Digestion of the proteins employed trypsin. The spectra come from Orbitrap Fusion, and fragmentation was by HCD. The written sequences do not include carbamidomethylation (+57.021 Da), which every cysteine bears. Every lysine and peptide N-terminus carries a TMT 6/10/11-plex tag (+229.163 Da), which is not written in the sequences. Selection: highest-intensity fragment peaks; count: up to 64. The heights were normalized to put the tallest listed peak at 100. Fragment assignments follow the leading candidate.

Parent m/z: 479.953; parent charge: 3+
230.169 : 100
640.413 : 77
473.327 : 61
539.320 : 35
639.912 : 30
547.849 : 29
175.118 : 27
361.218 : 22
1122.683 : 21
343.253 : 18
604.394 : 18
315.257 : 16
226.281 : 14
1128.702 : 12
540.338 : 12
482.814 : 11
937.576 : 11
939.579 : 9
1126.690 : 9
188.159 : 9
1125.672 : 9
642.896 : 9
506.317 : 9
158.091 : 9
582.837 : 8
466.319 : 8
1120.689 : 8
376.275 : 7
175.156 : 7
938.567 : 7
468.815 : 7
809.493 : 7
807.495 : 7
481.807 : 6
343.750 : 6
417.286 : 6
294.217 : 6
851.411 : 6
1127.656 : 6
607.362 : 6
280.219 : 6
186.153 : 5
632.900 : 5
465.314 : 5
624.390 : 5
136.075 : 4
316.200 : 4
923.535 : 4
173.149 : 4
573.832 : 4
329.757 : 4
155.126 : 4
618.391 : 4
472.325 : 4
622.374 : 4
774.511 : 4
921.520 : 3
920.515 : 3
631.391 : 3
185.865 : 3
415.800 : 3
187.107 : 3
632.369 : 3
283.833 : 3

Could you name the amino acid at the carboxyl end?
R, arginine.

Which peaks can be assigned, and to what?
y1	175.12
y3	361.22
b1 2+	294.22
b2 2+	343.75
b3 2+	417.29
b4 2+	481.81
b5 2+	539.32
b6 2+	582.84
b7 2+	632.37
y1-NH3	158.09
b6-H2O 2+	573.83
tag ion	230.17

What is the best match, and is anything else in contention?
KVFEDSVR (prob. 99%)

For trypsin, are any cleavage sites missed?
Missed after K1; count 1.

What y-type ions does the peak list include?
y1 and y3.